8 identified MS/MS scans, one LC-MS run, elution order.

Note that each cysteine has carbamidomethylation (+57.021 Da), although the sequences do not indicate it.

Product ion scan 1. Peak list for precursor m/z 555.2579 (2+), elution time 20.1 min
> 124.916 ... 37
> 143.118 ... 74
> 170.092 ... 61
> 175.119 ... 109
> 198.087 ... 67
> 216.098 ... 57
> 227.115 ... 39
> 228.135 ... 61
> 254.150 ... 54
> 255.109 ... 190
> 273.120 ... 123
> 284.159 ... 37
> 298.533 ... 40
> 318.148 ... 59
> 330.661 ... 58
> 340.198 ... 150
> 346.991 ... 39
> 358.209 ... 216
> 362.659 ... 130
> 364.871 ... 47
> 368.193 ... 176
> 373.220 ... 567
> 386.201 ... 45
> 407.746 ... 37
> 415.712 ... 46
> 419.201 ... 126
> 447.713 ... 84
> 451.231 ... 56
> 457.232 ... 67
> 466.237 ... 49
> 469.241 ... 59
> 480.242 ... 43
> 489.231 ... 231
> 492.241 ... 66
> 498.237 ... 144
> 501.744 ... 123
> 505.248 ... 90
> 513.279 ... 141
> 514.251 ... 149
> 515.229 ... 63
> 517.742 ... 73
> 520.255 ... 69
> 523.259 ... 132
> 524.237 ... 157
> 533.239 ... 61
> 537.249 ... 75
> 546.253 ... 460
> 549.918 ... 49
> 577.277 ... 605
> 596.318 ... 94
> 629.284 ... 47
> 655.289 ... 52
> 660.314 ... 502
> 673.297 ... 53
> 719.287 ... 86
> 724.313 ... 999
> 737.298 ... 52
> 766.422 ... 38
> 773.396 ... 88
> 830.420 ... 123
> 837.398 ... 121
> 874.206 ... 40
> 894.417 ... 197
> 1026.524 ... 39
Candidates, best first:
1) GGTGIM[+15.9949]GM[+15.9949]PTR	confident, 99%
Formula: C43H76N14O16S2
Bond coverage: 8 of 10
Observed mass: 1108.501 Da
Fragment assignments: {"y1": 175.12, "b3-18": 198.09, "b3": 216.10, "b4-18": 255.11, "b4": 273.12, "GIM[+15.9949] internal": 318.15, "y6-64^2+": 330.66, "a5": 358.21, "y6^2+": 362.66, "b5-18": 368.19, "y3": 373.22, "b5": 386.20, "y8-64^2+": 415.71, "y7^2+": 419.20, "y8^2+": 447.71, "y9-64^2+": 466.24, "b6-64": 469.24, "y9-18^2+": 489.23, "y9^2+": 498.24, "a6": 505.25, "y5-64": 513.28, "b6-18": 515.23, "y10-18^2+": 517.74, "y4": 520.26, "prec-64^2+": 523.26, "b6": 533.24, "prec-18^2+": 546.25, "y5": 577.28, "y6-64": 660.31, "b8-64": 673.30, "b8-18": 719.29, "y6": 724.31, "b8": 737.30, "y7-64": 773.40, "y8-64": 830.42, "y7": 837.40, "y8": 894.42}

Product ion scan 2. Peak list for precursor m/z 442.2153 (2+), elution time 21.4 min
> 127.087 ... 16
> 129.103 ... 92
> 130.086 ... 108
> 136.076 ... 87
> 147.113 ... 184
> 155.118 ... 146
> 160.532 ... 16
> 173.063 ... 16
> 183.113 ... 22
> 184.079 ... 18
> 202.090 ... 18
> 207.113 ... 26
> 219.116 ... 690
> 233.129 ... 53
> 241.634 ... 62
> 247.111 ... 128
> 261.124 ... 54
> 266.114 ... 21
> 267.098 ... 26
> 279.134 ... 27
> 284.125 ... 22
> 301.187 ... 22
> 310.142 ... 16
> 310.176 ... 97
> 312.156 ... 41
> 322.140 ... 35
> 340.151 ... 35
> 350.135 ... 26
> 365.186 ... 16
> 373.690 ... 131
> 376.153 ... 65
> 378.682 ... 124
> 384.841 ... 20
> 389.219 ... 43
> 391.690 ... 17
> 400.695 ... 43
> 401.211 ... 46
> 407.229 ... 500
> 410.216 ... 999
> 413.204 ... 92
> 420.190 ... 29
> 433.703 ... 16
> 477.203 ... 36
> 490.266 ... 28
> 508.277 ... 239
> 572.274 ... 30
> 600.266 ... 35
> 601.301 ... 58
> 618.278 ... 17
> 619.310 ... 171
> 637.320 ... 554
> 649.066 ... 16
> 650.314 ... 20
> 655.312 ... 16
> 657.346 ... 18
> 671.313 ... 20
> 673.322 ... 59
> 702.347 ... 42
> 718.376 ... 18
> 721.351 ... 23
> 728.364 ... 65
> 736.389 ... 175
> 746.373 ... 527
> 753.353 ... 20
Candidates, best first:
1) M[+15.9949]VETPYK	confident, 99%
Formula: C39H62N8O13S
Bond coverage: 6 of 6
Observed mass: 882.416 Da
Fragment assignments: {"y1-18": 129.10, "y1-17": 130.09, "Y immonium": 136.08, "y1": 147.11, "b2-64": 183.11, "a2": 219.12, "PY-28 internal": 233.13, "b2": 247.11, "PY internal": 261.12, "y2": 310.18, "b3-64": 312.16, "b3": 376.15, "y3-18": 389.22, "y3": 407.23, "prec-64^2+": 410.22, "b4-64": 413.20, "prec-17^2+": 433.70, "b4": 477.20, "y4-18": 490.27, "y4": 508.28, "y5-18": 619.31, "y5": 637.32, "b6-64": 673.32, "y6-18": 718.38, "y6": 736.39}

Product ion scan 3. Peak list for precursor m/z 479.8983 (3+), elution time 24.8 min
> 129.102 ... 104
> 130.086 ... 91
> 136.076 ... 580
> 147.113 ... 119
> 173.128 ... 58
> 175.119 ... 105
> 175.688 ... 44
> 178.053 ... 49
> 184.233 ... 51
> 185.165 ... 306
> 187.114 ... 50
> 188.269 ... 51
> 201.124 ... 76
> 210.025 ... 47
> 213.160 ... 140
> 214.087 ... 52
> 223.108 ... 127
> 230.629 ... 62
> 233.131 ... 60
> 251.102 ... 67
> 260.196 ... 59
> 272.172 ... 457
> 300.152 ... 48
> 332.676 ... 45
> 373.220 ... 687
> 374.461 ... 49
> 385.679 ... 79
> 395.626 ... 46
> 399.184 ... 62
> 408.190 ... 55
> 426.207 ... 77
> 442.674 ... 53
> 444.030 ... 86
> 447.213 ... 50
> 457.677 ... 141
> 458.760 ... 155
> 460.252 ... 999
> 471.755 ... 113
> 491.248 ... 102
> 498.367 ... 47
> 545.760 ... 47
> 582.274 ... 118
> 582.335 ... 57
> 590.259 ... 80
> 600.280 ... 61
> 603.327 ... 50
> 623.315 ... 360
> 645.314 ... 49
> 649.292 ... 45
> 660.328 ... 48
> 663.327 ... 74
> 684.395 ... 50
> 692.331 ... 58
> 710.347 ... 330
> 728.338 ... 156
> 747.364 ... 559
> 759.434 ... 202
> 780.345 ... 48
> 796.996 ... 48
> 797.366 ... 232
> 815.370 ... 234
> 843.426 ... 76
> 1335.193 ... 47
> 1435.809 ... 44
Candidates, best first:
1) M[+15.9949]IHTTQSYSPTR	confident, 98%
Formula: C60H96N18O21S
Bond coverage: 6 of 11
Observed mass: 1436.673 Da
Fragment assignments: {"Y immonium": 136.08, "y1": 175.12, "y3^2+": 187.11, "SY-28 internal": 223.11, "y4^2+": 230.63, "a2": 233.13, "SY internal": 251.10, "y3": 373.22, "b7-18^2+": 399.18, "b7^2+": 408.19, "y4": 460.25, "b5-18": 582.27, "b5": 600.28, "y5": 623.32, "y6-18": 692.33, "y6": 710.35, "b6": 728.34, "b7-18": 797.37, "b7": 815.37}

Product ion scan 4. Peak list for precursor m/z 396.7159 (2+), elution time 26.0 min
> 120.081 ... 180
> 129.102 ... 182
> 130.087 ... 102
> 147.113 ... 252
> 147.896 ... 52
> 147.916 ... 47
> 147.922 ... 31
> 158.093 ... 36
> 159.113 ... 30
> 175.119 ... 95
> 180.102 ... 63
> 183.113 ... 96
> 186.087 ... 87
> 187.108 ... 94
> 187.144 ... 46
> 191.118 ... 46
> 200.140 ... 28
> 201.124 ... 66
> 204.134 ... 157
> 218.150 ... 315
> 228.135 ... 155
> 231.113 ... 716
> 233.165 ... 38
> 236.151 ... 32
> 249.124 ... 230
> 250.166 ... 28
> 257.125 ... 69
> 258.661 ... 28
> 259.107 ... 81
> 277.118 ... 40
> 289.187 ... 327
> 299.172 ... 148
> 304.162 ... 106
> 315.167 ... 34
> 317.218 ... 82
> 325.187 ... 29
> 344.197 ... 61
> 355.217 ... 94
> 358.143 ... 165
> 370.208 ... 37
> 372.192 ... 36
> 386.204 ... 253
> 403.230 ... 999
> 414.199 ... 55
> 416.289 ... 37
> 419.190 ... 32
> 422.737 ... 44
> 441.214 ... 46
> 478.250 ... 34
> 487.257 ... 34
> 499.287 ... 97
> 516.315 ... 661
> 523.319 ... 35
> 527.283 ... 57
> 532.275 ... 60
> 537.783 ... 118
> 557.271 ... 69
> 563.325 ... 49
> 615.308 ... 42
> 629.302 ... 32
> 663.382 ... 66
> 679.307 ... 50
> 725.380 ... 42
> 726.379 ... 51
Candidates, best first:
1) EFINAAK	confident, 99%
Formula: C36H57N9O11
Bond coverage: 6 of 6
Observed mass: 791.417 Da
Fragment assignments: {"F immonium": 120.08, "y1-18": 129.10, "y1-17": 130.09, "y1": 147.11, "NA-28 internal": 158.09, "NA internal": 186.09, "y2-18": 200.14, "y2-17": 201.12, "y2": 218.15, "IN internal": 228.14, "a2": 249.12, "NAA internal": 257.13, "y5^2+": 258.66, "b2-18": 259.11, "b2": 277.12, "y3": 289.19, "INA internal": 299.17, "INAA internal": 370.21, "b3-18": 372.19, "y4-17": 386.20, "y4": 403.23, "y5-17": 499.29, "y5": 516.32, "b5-18": 557.27, "y6": 663.38}

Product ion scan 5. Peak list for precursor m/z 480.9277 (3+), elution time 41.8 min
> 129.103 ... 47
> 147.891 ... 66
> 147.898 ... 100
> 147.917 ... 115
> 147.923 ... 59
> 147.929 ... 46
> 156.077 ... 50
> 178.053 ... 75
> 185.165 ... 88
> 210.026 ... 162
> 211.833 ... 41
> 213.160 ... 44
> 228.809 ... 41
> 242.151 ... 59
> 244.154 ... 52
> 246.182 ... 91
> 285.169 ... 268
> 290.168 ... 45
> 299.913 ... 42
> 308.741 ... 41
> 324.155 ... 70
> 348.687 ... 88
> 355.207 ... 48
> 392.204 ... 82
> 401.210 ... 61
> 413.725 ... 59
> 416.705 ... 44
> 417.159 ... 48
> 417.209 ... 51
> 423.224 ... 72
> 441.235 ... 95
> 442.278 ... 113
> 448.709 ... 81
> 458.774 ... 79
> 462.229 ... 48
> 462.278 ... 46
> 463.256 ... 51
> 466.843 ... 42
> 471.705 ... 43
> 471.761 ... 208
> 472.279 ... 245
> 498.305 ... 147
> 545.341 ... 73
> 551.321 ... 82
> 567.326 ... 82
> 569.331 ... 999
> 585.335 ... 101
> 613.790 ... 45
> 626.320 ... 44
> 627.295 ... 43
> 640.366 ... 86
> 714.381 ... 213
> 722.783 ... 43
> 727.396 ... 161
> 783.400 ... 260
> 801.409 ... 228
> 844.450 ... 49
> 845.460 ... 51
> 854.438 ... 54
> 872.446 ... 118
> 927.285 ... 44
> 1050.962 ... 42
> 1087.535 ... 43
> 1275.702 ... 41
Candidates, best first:
1) LRLDSESAPPEVK	confident, 99%
Formula: C62H105N17O22
Bond coverage: 7 of 12
Observed mass: 1439.761 Da
Fragment assignments: {"y1-18": 129.10, "y2": 246.18, "y5^2+": 285.17, "PPE internal": 324.16, "b6-18^2+": 348.69, "b7-18^2+": 392.20, "b7^2+": 401.21, "PPEV internal": 423.22, "y4": 472.28, "b4": 498.31, "y5-18": 551.32, "b5-18": 567.33, "y5": 569.33, "b5": 585.34, "y6": 640.37, "b6": 714.38, "y7": 727.40, "b7-18": 783.40, "b7": 801.41, "a8": 844.45, "a8 13C": 845.46, "b8-18": 854.44, "b8": 872.45}

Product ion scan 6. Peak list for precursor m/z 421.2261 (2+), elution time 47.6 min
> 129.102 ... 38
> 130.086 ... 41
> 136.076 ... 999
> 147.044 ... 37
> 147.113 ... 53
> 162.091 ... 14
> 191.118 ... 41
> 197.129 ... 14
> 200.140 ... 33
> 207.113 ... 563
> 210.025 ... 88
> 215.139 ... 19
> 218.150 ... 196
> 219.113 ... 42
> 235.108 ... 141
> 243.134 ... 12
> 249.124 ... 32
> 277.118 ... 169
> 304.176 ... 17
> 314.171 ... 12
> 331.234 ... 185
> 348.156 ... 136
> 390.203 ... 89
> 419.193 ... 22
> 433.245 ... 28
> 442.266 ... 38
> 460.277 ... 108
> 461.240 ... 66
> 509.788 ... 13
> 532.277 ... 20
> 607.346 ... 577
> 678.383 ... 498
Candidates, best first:
1) YAFEIAK	confident, 99%
Formula: C41H60N8O11
Bond coverage: 6 of 6
Observed mass: 840.438 Da
Fragment assignments: {"y1-18": 129.10, "y1-17": 130.09, "Y immonium": 136.08, "y1": 147.11, "AF-28 internal": 191.12, "y2-18": 200.14, "a2": 207.11, "EI-28 internal": 215.14, "y2": 218.15, "AF internal": 219.11, "b2": 235.11, "EI internal": 243.13, "FE-28 internal": 249.12, "FE internal": 277.12, "y5^2+": 304.18, "EIA internal": 314.17, "y3": 331.23, "AFE internal": 348.16, "FEI internal": 390.20, "y4-18": 442.27, "y4": 460.28, "AFEI internal": 461.24, "y5": 607.35, "y6": 678.38}

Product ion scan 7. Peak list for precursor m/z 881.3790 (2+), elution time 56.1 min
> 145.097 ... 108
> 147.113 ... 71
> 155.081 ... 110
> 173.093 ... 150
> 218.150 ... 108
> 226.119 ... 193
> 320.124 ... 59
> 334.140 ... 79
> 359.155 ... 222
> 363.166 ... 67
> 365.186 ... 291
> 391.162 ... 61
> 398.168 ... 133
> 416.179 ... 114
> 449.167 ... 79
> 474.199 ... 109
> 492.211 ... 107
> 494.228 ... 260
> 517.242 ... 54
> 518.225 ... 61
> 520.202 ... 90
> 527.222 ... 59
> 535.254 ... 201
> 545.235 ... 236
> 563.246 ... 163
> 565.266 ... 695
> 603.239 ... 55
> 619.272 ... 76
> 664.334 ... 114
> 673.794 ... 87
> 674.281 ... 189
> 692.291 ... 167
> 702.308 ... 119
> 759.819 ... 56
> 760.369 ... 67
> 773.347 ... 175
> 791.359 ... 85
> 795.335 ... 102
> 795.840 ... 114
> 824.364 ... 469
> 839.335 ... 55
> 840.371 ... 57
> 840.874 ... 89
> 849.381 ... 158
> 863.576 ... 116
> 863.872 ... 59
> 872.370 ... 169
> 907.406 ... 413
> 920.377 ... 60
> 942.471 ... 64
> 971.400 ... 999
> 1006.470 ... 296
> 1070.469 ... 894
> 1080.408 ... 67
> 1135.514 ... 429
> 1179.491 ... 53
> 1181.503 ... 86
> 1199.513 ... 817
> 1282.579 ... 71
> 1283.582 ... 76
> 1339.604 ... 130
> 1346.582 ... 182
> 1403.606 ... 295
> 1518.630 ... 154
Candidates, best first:
1) ATADGFEVM[+15.9949]CVAEM[+15.9949]AK	confident, 99%
Formula: C72H116N18O27S3
Bond coverage: 14 of 15
Observed mass: 1760.743 Da
Fragment assignments: {"a2": 145.10, "y1": 147.11, "b2-18": 155.08, "b2": 173.09, "y2": 218.15, "b3-18": 226.12, "DGF internal": 320.12, "GFE internal": 334.14, "b4": 359.16, "y3": 365.19, "ADGF internal": 391.16, "b5-18": 398.17, "b5": 416.18, "DGFE internal": 449.17, "y4": 494.23, "y9-17^2+": 527.22, "a6": 535.25, "b6-18": 545.24, "b6": 563.25, "y5": 565.27, "y6": 664.33, "y11^2+": 673.79, "b7-18": 674.28, "b7": 692.29, "y12^2+": 702.31, "y13^2+": 759.82, "y7-64": 760.37, "b8-18": 773.35, "b8": 791.36, "y14^2+": 795.34, "y14^2+ 13C": 795.84, "y7": 824.36, "prec-64^2+": 849.38, "prec-18^2+": 872.37, "y8-64": 907.41, "b9-18": 920.38, "y8": 971.40, "y9-64": 1006.47, "y9": 1070.47, "b10-18": 1080.41, "y10-64": 1135.51, "b11-18": 1179.49, "y10-18": 1181.50, "y10": 1199.51, "y11-64": 1282.58, "y11-64 13C": 1283.58, "y12-64": 1339.60, "y11": 1346.58, "y12": 1403.61, "y13": 1518.63}

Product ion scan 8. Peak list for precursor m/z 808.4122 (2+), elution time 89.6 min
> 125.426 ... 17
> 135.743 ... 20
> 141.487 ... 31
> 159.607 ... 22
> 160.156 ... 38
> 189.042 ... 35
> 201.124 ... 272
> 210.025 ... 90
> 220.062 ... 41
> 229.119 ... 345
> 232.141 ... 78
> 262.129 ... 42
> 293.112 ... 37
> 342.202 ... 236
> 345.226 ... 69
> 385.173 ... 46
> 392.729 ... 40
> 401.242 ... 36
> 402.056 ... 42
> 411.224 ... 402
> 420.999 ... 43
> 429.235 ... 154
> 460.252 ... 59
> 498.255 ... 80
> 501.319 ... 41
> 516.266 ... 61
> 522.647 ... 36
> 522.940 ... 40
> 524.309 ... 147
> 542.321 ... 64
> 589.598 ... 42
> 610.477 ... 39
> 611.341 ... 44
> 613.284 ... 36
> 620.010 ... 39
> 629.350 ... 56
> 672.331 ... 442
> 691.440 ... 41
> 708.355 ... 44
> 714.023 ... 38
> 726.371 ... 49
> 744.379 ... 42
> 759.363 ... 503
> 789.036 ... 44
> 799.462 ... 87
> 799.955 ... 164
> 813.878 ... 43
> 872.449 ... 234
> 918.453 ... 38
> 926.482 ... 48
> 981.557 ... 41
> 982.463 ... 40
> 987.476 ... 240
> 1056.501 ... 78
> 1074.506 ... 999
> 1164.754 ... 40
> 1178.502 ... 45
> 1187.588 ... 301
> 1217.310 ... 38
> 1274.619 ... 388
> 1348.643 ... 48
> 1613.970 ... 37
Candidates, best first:
1) DLLSISDLSPDDIGR	confident, 99%
Formula: C68H114N18O27
Bond coverage: 11 of 14
Observed mass: 1614.810 Da
Fragment assignments: {"a2": 201.12, "b2": 229.12, "y2": 232.14, "b3": 342.20, "y3": 345.23, "a4": 401.24, "b4-18": 411.22, "b4": 429.24, "y4": 460.25, "b5-18": 524.31, "b5": 542.32, "b6-18": 611.34, "b6": 629.35, "y6": 672.33, "b7-18": 726.37, "b7": 744.38, "y7": 759.36, "y8": 872.45, "b9-18": 926.48, "y9": 987.48, "y10-18": 1056.50, "y10": 1074.51, "y11": 1187.59, "y12": 1274.62}

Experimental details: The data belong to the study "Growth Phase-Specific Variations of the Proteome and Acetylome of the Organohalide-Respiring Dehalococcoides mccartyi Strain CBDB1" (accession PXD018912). The sample was obtained from Dehalococcoides mccartyi CBDB1. The study examines how the proteome and the lysine acetylome of the organohalide-respiring bacterium Dehalococcoides mccartyi strain CBDB1 change across growth phases when it grows on 1,2,3-trichlorobenzene. Triplicate cultures were harvested in exponential and stationary phase. A second experiment also covered the inoculum and a control culture without electron acceptor, alongside transcript quantification of reductive dehalogenase genes. The sample: strain: CBDB1; material: cells; medium: carbonate-buffered synthetic medium with acetate, hydrogen and 1,2,3-trichlorobenzene. Proteolytic enzyme: trypsin.